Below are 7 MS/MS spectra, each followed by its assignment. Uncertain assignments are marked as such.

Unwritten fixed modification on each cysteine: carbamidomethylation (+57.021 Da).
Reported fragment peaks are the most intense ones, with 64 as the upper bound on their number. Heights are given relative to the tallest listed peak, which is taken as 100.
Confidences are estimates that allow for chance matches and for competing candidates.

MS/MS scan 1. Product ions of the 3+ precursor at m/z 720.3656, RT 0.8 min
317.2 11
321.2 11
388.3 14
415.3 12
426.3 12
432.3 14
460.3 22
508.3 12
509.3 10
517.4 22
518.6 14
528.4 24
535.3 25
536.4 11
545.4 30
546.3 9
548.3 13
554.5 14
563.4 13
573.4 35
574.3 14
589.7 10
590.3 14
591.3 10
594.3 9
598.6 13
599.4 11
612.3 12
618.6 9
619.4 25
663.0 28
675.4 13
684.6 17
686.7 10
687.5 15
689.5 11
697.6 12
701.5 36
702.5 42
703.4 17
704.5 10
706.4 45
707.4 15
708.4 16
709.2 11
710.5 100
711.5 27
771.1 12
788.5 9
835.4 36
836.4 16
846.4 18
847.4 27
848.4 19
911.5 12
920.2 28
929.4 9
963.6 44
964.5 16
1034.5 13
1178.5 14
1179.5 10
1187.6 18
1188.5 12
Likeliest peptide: ELQQLKDQAAAQESANLSSK
How sure: possible
Other contenders: ELQQLKDQAAAQESANISSK [possible]
Peak identities (best match):
* 710.5 = y_14²⁺
* 706.4 = y_7
* 963.6 = y_9 or b_18²⁺
* 835.4 = y_8
* 701.5 = y_14-H2O²⁺
* 920.2 = b_17²⁺
* 663.0 = b_12²⁺
* 619.4 = y_6
* 836.4 = y_8 M+1
* 707.4 = y_7 M+1
* 554.5 = b_10-H2O²⁺ or y_16³⁺
* 1034.5 = y_10
* 563.4 = b_10²⁺
* 548.3 = y_5
* 771.1 = b_14²⁺
* 612.3 = b_5
* 321.2 = y_3
* 594.3 = b_5-H2O

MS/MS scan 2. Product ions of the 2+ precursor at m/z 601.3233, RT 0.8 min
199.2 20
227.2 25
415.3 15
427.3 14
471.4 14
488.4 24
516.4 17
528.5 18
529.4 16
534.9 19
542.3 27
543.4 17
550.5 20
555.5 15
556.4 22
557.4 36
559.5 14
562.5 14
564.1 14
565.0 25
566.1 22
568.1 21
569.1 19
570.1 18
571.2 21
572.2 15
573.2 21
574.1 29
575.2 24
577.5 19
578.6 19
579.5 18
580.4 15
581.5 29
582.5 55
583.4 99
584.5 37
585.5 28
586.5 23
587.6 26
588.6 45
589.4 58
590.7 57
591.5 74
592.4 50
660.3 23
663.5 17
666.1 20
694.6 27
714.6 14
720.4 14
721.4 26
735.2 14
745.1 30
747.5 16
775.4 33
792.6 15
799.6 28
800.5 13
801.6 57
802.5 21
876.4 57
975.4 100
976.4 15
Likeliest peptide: IIVTDADDALR
How sure: confident
Other contenders: none
Elemental formula: C51H88N14O19
Order not shown by the fragments: D7-R11
Peak identities:
* 975.4 = y_9
* 589.4 = y_5
* 876.4 = y_8
* 775.4 = y_7
* 542.3 = b_5
* 227.2 = b_2
* 488.4 = y_9²⁺
* 660.3 = y_6
* 199.2 = a_2
* 976.4 = y_9 M+1
* 427.3 = b_4

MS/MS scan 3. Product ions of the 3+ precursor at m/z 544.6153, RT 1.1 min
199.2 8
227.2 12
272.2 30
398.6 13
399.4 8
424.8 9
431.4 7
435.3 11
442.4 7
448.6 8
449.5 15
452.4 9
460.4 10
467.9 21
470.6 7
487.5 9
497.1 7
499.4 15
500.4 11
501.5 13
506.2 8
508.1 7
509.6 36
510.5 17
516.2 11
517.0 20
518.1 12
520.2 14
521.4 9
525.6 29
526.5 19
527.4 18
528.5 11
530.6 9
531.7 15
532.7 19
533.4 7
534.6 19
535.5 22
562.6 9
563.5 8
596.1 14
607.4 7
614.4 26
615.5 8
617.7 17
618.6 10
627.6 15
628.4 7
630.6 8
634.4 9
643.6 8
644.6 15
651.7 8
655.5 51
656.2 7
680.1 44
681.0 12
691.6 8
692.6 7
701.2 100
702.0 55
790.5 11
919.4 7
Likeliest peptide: TDLNYLQAVDGPIGR
How sure: probable
Other contenders: none
Elemental formula: C71H114N20O24
Order not shown by the fragments: T1-L3, N4-Y5, L6-Q7, G14-R15
Peak identities:
* 701.2 = b_13²⁺
* 509.6 = b_9²⁺
* 614.4 = y_6
* 499.4 = y_5
* 644.6 = b_12²⁺
* 596.1 = b_11²⁺
* 460.4 = b_8²⁺
* 424.8 = b_7²⁺
* 651.7 = y_12²⁺
* 615.5 = y_6 M+1
* 442.4 = y_4
* 607.4 = b_5
* 919.4 = b_8

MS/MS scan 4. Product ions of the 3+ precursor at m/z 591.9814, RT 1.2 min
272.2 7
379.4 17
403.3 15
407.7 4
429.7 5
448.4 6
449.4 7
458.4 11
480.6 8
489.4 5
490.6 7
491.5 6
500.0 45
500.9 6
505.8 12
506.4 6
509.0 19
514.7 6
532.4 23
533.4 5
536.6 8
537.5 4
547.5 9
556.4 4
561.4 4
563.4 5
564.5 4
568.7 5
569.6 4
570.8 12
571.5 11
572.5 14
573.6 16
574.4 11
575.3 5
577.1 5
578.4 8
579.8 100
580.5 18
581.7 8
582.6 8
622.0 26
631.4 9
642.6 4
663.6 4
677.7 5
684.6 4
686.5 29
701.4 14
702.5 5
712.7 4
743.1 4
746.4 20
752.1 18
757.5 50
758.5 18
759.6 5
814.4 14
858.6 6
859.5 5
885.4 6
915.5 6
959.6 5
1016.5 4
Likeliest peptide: KFNPDVLTLDVEMPR
How sure: probable
Other contenders: none
Elemental formula: C79H128N20O24S
Order not shown by the fragments: K1-V6, L7-T8, P14-R15
Peak identities:
* 686.5 = b_12²⁺
* 622.0 = b_11²⁺
* 532.4 = y_4
* 746.4 = y_6
* 752.1 = b_13²⁺
* 403.3 = y_3
* 572.5 = b_10²⁺
* 814.4 = b_7 or y_14-H2O²⁺
* 701.4 = b_6
* 505.8 = b_9-H2O²⁺
* 458.4 = b_8²⁺
* 631.4 = y_5
* 272.2 = y_2
* 915.5 = b_8
* 702.5 = b_6 M+1
* 533.4 = y_4 M+1

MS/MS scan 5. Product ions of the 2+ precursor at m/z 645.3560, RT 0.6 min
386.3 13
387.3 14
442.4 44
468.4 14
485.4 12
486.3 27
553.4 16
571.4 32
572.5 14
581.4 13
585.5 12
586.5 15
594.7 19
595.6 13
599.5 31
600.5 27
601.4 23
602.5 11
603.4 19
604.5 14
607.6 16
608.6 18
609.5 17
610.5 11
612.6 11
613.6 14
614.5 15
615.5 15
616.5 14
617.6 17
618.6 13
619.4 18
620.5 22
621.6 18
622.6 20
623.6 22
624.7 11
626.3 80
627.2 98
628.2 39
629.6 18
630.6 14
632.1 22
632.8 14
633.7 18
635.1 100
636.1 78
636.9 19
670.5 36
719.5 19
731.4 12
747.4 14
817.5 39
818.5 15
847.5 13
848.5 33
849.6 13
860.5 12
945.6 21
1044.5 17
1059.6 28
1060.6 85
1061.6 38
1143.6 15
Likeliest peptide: TKDQFVEPVVK
How sure: confident
Other contenders: none
Elemental formula: C59H96N14O18
Order not shown by the fragments: T1-K2, D3-Q4, P8-V9
Peak identities:
* 1060.6 = y_9
* 442.4 = y_4
* 817.5 = y_7
* 1061.6 = y_9 M+1
* 670.5 = y_6
* 848.5 = b_7
* 571.4 = y_5
* 620.5 = b_5
* 945.6 = y_8 or b_8
* 603.4 = b_5-NH3
* 719.5 = b_6
* 1044.5 = b_9
* 553.4 = y_5-H2O
* 1143.6 = b_10
* 818.5 = y_7 M+1
* 572.5 = y_5 M+1
* 849.6 = b_7 M+1

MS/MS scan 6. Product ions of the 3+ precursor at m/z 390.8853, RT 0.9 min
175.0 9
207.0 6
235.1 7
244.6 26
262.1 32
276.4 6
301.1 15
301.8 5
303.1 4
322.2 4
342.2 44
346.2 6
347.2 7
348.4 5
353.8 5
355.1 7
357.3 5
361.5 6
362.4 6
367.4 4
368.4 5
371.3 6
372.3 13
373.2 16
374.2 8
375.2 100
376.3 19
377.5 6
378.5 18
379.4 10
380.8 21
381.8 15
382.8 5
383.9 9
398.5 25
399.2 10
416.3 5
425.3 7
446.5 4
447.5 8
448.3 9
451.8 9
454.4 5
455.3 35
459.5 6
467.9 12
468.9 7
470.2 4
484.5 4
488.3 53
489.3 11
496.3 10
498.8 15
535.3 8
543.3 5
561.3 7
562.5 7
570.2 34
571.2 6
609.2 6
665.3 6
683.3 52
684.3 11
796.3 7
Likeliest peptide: QDGPTALILSR
How sure: confident
Other contenders: none
Elemental formula: C50H87N15O17
Order not shown by the fragments: Q1-A6
Peak identities:
* 375.2 = y_3
* 488.3 = y_4
* 683.3 = b_7
* 342.2 = b_7²⁺
* 455.3 = b_9²⁺
* 570.2 = b_6
* 262.1 = y_2
* 244.6 = y_4²⁺
* 398.5 = b_8²⁺
* 376.3 = y_3 M+1
* 498.8 = b_10²⁺
* 301.1 = b_3 or y_5²⁺
* 489.3 = y_4 M+1
* 684.3 = b_7 M+1
* 175.0 = y_1
* 796.3 = b_8
* 571.2 = b_6 M+1
* 665.3 = b_7-H2O

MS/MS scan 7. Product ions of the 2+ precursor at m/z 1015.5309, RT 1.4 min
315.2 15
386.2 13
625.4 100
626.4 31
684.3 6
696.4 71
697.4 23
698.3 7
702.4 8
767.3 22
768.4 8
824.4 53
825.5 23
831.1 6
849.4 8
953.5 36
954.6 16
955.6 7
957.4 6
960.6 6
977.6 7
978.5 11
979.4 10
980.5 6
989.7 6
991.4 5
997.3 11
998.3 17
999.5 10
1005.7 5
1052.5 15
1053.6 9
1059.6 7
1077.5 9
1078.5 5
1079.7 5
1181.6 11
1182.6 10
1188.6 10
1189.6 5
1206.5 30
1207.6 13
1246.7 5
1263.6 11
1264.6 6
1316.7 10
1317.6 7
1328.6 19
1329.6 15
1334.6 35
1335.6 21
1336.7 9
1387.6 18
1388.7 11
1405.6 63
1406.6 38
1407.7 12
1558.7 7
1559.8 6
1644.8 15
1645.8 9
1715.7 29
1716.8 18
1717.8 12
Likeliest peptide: TGSLIMVFEVEGAAPAAAPAK
How sure: confident
Other contenders: none
Elemental formula: C91H148N22O28S
Order not shown by the fragments: T1-I5, M6-V7, P15-A17, P19-K21
Peak identities:
* 625.4 = y_7
* 696.4 = y_8
* 1405.6 = b_14
* 824.4 = y_10
* 1406.6 = b_14 M+1
* 953.5 = y_11
* 1334.6 = b_13
* 626.4 = y_7 M+1
* 1206.5 = b_11
* 1715.7 = b_18
* 697.4 = y_8 M+1
* 825.5 = y_10 M+1
* 767.3 = y_9
* 1335.6 = b_13 M+1
* 1328.6 = y_14
* 1716.8 = b_18 M+1
* 1387.6 = b_14-H2O
* 954.6 = y_11 M+1
* 315.2 = y_3
* 1329.6 = y_14 M+1
* 1052.5 = y_12
* 1644.8 = b_17
* 386.2 = y_4
* 1207.6 = b_11 M+1
* 1263.6 = b_12
* 1388.7 = b_14-H2O M+1
* 1181.6 = y_13
* 978.5 = b_9
* 1316.7 = b_13-H2O
* 1182.6 = y_13 M+1
* 1188.6 = b_11-H2O
* 1077.5 = b_10
* 1053.6 = y_12 M+1
* 1645.8 = b_17 M+1
* 768.4 = y_9 M+1
* 702.4 = b_7
* 849.4 = b_8
* 1558.7 = y_16
* 1317.6 = b_13-H2O M+1
* 1059.6 = b_10-H2O
* 1264.6 = b_12 M+1
* 1559.8 = y_16 M+1
* 960.6 = b_9-H2O
* 684.3 = b_7-H2O
* 1078.5 = b_10 M+1

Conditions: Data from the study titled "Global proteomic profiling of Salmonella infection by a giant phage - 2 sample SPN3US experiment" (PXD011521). The digestion used trypsin. The spectra were recorded on LTQ Orbitrap Velos. Low-resolution MS/MS; allow 0.5 m/z on fragment masses.